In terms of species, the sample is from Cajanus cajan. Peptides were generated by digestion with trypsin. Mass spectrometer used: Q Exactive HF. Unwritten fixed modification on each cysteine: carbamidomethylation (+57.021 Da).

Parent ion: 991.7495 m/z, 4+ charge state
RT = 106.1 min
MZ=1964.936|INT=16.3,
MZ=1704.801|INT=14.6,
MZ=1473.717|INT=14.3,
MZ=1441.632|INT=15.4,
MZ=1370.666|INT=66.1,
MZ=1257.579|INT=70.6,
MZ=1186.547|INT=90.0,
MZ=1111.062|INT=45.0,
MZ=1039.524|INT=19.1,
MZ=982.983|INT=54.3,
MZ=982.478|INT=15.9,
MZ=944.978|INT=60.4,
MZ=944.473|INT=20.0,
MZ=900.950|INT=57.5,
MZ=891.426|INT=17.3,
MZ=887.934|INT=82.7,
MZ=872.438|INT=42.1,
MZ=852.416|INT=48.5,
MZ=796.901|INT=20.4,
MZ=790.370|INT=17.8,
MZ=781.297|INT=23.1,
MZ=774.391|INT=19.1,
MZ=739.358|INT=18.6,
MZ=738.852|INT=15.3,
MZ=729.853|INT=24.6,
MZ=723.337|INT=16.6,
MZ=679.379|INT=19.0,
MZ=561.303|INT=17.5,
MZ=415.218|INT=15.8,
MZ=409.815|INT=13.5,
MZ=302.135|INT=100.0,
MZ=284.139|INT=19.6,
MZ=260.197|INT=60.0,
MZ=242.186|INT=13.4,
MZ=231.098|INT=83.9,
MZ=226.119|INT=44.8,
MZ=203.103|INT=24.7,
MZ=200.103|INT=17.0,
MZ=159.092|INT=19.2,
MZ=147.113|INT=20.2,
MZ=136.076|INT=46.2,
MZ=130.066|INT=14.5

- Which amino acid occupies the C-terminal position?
  K, lysine.

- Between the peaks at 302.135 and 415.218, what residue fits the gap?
  For a gap of 113.083, the match is leucine or isoleucine (L/I), with residue mass 113.084.

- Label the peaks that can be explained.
  imm(Y) 136.08 | y1 147.11 | imm(W) 159.09 | internal-QA 200.10 | a2 203.10 | b2 231.10 | y2-H2O 242.19 | y2 260.20 | b3 302.14 | b4 415.22 | y4 561.30 | b13-H2O++ 729.85 | b13++ 738.85 | b13++ isotope 739.36 | y7 790.37 | b15++ 852.42 | y16++ 872.44 | b16++ 887.93 | y8 891.43 | y17++ 900.95 | b17++ 944.47 | y18++ 982.48 | b20++ 1111.06 | y11 1186.55 | y12 1257.58 | y13 1370.67

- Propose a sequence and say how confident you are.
  TEAIKDDRPEYASVQAILYGPYLLAGHTTGGDWDLK, 99%

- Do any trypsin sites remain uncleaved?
  1 found, after K5.

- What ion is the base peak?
  The peak at m/z 302.135 belongs to b3, i.e. the first 3 residues (TEA), charge 1+.